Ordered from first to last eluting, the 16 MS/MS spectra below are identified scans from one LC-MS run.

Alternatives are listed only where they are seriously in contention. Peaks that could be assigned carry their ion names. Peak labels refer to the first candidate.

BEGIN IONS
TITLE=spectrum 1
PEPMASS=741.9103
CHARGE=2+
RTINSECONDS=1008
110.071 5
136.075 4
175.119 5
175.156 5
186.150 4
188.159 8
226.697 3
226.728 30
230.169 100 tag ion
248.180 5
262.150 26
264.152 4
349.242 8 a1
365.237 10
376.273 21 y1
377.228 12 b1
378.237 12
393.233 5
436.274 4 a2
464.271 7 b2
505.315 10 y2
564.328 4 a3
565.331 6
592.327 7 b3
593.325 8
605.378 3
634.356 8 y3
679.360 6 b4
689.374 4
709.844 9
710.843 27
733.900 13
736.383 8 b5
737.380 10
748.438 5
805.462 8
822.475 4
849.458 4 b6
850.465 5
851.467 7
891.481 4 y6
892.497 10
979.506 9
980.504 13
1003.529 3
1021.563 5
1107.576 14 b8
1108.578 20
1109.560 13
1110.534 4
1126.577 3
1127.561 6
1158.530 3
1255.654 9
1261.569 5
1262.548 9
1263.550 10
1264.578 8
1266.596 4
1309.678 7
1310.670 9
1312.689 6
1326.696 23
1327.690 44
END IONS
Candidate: (tmt)-FSQSGIEEK(tmt) (confidence 0.99)
Theoretical neutral mass: 1481.8132 Da
Mass error: -4.8 ppm
Explained intensity: 32%
Bond coverage: 8 of 8
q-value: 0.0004
Neutral mass: 1481.806 Da

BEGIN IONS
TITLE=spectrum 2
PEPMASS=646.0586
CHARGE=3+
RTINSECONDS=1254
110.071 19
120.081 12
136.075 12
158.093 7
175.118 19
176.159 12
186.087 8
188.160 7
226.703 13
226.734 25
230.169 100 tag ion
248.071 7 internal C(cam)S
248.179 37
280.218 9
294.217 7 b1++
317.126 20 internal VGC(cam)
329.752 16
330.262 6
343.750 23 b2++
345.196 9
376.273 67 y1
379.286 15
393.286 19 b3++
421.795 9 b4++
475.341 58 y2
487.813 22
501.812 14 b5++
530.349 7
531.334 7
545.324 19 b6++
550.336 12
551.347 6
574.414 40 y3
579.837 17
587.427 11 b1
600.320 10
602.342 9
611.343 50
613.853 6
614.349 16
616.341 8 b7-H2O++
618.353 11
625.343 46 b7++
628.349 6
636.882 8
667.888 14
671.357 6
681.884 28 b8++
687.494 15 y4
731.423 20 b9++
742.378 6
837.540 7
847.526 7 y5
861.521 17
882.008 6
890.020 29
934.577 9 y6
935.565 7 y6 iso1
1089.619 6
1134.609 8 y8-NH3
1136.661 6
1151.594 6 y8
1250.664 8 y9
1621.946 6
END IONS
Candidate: (tmt)-K(tmt)VVGC(cam)SC(cam)LVVK(tmt) (confidence 0.99)
Theoretical neutral mass: 1935.1618 Da
Mass error: -4.0 ppm
Explained intensity: 52%
Bond coverage: 10 of 10
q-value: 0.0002
Neutral mass: 1935.154 Da

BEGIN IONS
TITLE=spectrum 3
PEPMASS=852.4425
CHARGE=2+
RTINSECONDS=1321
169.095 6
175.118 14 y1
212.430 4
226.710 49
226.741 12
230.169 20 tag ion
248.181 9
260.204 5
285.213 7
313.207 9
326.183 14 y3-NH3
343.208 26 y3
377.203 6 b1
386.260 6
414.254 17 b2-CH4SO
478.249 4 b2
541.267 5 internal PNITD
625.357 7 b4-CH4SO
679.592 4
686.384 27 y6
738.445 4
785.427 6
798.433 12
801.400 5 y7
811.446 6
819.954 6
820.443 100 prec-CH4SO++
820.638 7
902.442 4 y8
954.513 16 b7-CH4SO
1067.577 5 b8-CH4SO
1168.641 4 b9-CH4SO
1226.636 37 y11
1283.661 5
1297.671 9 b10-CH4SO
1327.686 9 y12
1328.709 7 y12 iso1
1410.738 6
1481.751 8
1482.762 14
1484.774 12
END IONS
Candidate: (tmt)-M(ox)TPNITDITEPAR (confidence 0.99)
Theoretical neutral mass: 1702.8763 Da
Mass error: -3.4 ppm
Explained intensity: 63%
Bond coverage: 7 of 12
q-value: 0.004
Neutral mass: 1702.870 Da

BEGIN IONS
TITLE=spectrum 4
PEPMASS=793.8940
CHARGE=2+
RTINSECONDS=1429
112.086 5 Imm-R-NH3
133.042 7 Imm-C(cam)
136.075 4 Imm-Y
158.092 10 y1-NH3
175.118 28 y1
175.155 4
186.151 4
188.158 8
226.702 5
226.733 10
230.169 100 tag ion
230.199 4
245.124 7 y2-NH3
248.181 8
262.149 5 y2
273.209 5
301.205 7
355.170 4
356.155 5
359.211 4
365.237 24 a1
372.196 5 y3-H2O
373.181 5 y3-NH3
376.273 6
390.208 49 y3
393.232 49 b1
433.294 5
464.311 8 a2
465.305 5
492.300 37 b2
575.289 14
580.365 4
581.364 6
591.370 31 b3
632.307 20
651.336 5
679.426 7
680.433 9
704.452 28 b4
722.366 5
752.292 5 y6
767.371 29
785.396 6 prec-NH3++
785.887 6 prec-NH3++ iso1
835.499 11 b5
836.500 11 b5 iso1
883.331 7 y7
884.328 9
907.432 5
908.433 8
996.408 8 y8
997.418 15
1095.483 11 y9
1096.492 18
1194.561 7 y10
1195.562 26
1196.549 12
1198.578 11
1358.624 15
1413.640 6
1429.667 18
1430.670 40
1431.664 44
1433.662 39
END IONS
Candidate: (tmt)-YVVLMC(cam)SDQSR (confidence 0.99)
Theoretical neutral mass: 1585.7795 Da
Mass error: -3.8 ppm
Explained intensity: 52%
Bond coverage: 8 of 10
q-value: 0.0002
Neutral mass: 1585.773 Da

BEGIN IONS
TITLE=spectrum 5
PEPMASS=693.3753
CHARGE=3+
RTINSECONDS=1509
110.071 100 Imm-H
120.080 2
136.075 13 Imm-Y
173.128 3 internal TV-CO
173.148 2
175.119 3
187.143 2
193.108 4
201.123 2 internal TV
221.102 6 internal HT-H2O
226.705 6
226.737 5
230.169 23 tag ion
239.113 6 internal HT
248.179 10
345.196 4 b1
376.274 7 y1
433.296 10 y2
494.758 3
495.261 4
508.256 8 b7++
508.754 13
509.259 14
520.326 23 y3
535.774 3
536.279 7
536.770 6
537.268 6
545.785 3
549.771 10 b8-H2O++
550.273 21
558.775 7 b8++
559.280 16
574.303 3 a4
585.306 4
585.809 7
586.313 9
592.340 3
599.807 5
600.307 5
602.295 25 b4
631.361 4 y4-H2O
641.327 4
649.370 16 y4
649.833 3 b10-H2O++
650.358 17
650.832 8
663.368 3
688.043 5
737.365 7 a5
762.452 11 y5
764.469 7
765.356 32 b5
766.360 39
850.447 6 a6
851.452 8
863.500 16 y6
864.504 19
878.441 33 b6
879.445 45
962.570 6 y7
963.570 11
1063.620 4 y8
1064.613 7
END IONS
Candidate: (tmt)-DAGEYLHTVTLESGK(tmt) (confidence 0.99)
Theoretical neutral mass: 2077.1097 Da
Mass error: -2.7 ppm
Explained intensity: 53%
Bond coverage: 12 of 14
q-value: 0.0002
Neutral mass: 2077.104 Da

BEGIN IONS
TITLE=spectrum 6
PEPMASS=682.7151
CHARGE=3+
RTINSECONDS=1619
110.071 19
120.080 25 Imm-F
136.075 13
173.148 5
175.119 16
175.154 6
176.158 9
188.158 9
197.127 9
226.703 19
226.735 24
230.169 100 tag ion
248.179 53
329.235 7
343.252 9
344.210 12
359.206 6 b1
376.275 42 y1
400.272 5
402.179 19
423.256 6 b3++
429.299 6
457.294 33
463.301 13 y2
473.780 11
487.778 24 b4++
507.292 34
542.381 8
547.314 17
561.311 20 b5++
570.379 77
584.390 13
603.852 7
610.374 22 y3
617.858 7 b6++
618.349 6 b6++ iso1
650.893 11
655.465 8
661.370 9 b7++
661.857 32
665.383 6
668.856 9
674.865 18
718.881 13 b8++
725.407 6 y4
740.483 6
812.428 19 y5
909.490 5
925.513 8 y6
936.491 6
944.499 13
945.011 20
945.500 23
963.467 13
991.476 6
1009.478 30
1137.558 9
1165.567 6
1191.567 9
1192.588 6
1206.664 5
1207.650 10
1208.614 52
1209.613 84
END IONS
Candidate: (tmt)-EK(tmt)EEFISDFSK(tmt) (confidence 0.99)
Theoretical neutral mass: 2045.1290 Da
Mass error: -2.7 ppm
Explained intensity: 28%
Bond coverage: 9 of 10
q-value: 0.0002
Neutral mass: 2045.123 Da

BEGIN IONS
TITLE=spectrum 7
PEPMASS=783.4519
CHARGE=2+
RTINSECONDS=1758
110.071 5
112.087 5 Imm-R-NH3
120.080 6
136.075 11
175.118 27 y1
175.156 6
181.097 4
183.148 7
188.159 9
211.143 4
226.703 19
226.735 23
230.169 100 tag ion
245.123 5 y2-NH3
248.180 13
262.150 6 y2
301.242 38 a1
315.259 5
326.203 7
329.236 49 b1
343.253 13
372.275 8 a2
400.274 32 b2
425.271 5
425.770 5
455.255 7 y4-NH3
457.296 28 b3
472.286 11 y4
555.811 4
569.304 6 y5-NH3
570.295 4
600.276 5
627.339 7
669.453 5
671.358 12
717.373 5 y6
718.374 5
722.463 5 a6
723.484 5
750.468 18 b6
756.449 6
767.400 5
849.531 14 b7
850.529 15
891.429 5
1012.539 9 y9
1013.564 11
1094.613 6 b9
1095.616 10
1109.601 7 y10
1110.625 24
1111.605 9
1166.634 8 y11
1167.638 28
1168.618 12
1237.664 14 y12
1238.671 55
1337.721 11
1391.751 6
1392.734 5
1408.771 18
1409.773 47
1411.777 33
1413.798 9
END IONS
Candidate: (tmt)-VAGPPVVMNPISR (confidence 0.99)
Theoretical neutral mass: 1564.8962 Da
Mass error: -4.5 ppm
Explained intensity: 45%
Bond coverage: 9 of 12
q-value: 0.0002
Neutral mass: 1564.889 Da

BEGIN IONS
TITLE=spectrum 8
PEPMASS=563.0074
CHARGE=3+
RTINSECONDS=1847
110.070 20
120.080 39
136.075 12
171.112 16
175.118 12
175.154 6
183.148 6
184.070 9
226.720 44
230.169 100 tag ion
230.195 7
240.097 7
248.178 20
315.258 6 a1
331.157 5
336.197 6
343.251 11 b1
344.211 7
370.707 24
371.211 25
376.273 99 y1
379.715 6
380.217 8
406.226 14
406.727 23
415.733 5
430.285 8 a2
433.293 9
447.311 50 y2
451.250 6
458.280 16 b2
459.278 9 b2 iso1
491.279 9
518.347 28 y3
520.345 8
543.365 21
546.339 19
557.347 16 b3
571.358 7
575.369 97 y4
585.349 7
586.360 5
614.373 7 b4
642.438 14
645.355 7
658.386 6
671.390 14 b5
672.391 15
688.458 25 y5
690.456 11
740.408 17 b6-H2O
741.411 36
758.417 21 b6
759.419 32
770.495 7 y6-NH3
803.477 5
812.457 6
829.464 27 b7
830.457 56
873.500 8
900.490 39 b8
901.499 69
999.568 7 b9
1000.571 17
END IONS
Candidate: (tmt)-IDVGGSAAVLGAAK(tmt) (confidence 0.99)
Theoretical neutral mass: 1686.0082 Da
Mass error: -4.6 ppm
Explained intensity: 46%
Bond coverage: 13 of 13
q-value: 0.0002
Neutral mass: 1686.000 Da

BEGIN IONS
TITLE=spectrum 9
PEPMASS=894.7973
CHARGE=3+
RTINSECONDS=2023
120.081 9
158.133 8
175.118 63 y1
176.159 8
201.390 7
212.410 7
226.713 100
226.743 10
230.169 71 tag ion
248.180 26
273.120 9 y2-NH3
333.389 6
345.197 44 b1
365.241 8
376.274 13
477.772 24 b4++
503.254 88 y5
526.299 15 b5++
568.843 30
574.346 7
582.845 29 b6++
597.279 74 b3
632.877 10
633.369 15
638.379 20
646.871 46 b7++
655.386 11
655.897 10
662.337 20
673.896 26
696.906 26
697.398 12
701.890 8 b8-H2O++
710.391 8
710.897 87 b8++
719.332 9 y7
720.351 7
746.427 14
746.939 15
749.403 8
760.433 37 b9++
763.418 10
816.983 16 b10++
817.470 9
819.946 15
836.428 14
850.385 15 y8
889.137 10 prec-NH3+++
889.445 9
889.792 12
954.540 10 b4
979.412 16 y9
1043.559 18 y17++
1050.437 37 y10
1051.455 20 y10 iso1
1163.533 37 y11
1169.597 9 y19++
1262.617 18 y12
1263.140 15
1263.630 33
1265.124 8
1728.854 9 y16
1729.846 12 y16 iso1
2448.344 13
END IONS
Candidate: (tmt)-DHDK(tmt)PIQQVIAEMTDGGVDR (confidence 0.99)
Theoretical neutral mass: 2681.3849 Da
Mass error: -5.5 ppm
Explained intensity: 59%
Bond coverage: 14 of 19
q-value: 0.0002
Neutral mass: 2681.370 Da

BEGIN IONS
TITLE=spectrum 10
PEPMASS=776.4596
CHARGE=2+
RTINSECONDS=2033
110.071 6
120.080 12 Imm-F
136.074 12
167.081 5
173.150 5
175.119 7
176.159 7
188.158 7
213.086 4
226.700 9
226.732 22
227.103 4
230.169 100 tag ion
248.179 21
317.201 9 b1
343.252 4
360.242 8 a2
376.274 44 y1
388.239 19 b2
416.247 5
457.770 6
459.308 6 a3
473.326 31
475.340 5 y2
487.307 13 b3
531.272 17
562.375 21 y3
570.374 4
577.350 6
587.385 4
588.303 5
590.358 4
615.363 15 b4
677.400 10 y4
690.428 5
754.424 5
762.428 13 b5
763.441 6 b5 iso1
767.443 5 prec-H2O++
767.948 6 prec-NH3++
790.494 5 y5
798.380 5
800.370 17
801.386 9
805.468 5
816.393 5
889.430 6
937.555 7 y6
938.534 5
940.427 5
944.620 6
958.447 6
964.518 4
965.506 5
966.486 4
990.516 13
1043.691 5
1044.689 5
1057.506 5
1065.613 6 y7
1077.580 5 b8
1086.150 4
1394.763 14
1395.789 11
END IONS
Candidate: (tmt)-SAVQFLDSVK(tmt) (confidence 0.99)
Theoretical neutral mass: 1550.9074 Da
Mass error: -1.8 ppm
Explained intensity: 48%
Bond coverage: 9 of 9
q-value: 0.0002
Neutral mass: 1550.905 Da

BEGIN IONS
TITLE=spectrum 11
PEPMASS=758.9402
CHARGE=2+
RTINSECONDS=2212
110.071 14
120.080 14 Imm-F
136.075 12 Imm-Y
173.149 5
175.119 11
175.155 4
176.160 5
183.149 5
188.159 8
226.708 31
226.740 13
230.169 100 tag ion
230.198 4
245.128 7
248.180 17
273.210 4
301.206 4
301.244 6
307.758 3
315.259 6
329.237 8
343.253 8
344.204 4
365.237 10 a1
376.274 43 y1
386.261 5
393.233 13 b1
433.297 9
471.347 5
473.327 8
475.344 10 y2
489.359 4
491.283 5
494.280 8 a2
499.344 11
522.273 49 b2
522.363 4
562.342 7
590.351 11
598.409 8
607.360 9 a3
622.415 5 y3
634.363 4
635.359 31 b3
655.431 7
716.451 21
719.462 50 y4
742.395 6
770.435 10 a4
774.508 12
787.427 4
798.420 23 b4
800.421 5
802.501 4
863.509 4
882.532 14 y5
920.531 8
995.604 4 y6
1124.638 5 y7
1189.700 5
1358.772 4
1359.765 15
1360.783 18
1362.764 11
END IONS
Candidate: (tmt)-YEIYPFVK(tmt) (confidence 0.95); or (tmt)-YELYPFVK(tmt) (confidence 0.05)
Theoretical neutral mass: 1515.8743 Da
Mass error: -5.6 ppm
Explained intensity: 52%
Bond coverage: 7 of 7
Neutral mass: 1515.866 Da
Likely co-fragmented peptide: (tmt)-VGLVGFPSVGK(tmt), charge 2, m/z 759.47; its peaks: b2 386.261, y2 433.297, b3 499.344, b4 598.409, b5 655.431, y5 716.451, b6 802.501, y6 863.509, y7 920.531, y10 1189.700

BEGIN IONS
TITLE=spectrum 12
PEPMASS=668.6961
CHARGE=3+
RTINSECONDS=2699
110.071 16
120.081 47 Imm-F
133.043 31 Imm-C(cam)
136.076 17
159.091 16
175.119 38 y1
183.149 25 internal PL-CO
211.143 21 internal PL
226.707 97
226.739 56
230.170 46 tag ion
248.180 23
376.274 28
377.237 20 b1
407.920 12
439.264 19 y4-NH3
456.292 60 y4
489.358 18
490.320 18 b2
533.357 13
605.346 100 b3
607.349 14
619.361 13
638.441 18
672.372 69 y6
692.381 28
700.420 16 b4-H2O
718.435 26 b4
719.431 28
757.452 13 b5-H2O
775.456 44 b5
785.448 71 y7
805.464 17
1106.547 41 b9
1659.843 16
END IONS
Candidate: (tmt)-FIDIGC(cam)GGGLLSEPLAR (confidence 0.99)
Theoretical neutral mass: 2003.0713 Da
Mass error: -2.4 ppm
Explained intensity: 62%
Bond coverage: 10 of 16
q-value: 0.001
Neutral mass: 2003.066 Da

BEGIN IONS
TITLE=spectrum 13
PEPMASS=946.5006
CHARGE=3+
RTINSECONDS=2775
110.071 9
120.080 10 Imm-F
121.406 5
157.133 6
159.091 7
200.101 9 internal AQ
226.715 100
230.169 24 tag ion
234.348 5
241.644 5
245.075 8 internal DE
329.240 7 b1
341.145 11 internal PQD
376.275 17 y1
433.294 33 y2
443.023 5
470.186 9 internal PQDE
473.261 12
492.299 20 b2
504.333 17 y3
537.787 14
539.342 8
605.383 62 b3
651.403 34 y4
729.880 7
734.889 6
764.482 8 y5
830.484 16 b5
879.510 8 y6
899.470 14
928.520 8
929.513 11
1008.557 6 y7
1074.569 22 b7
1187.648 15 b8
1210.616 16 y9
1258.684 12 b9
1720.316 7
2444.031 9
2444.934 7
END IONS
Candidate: (tmt)-VYLPQDELAQAGLSDEDIFAGK(tmt) (confidence 0.99)
Theoretical neutral mass: 2836.4900 Da
Mass error: -3.5 ppm
Explained intensity: 60%
Bond coverage: 15 of 21
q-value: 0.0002
Neutral mass: 2836.480 Da

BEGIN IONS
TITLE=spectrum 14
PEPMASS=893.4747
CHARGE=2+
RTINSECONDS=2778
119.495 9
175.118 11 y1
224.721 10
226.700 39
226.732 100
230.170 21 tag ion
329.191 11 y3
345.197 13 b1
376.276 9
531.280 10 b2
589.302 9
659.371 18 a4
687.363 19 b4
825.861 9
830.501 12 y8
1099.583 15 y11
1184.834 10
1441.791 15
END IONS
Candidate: (tmt)-DWGVPGDLFGALPGR (confidence 0.90)
Theoretical neutral mass: 1784.9413 Da
Mass error: -3.6 ppm
Explained intensity: 38%
Bond coverage: 6 of 14
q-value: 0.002
Neutral mass: 1784.935 Da

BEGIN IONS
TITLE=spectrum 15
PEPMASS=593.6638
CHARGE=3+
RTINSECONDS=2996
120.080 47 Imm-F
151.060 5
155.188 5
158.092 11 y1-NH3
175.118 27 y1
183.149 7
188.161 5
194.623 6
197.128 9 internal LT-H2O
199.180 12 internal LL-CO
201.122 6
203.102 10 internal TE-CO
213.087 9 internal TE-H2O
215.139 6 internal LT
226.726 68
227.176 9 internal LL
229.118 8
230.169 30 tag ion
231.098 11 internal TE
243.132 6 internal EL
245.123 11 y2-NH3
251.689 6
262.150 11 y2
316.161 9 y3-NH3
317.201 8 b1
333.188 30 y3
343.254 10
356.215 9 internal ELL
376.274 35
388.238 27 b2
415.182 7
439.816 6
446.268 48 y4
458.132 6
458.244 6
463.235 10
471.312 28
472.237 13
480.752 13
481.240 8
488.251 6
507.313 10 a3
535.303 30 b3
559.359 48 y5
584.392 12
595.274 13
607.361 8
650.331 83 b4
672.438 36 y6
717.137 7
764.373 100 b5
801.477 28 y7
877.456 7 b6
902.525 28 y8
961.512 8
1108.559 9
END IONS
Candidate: (tmt)-SAFDNLTELLIASR (confidence 0.99)
Theoretical neutral mass: 1777.9777 Da
Mass error: -4.6 ppm
Explained intensity: 69%
Bond coverage: 13 of 13
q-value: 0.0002
Neutral mass: 1777.970 Da

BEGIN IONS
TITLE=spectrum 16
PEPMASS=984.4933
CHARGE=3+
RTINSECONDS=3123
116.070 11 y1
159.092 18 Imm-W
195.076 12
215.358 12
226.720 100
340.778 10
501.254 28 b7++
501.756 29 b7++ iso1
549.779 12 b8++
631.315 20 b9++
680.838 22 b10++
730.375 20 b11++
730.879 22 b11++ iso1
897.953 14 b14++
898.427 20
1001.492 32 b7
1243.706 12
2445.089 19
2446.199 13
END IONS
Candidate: (tmt)-RPASNMDPYVVTSM(ox)IAETTLLWNP (confidence 0.90)
Theoretical neutral mass: 2950.4772 Da
Mass error: -6.5 ppm
Explained intensity: 54%
Bond coverage: 7 of 23
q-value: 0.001
Neutral mass: 2950.458 Da

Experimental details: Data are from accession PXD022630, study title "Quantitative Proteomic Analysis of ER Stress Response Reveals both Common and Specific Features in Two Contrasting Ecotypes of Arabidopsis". The analysed material came from Arabidopsis thaliana. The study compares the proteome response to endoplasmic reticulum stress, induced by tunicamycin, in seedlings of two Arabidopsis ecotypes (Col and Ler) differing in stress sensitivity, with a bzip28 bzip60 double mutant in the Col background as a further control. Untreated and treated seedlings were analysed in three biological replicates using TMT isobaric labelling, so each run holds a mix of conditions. Recorded for this sample: material: whole seedlings. Digested with trypsin. Acquisition details: instrument Q Exactive, fragmentation HCD.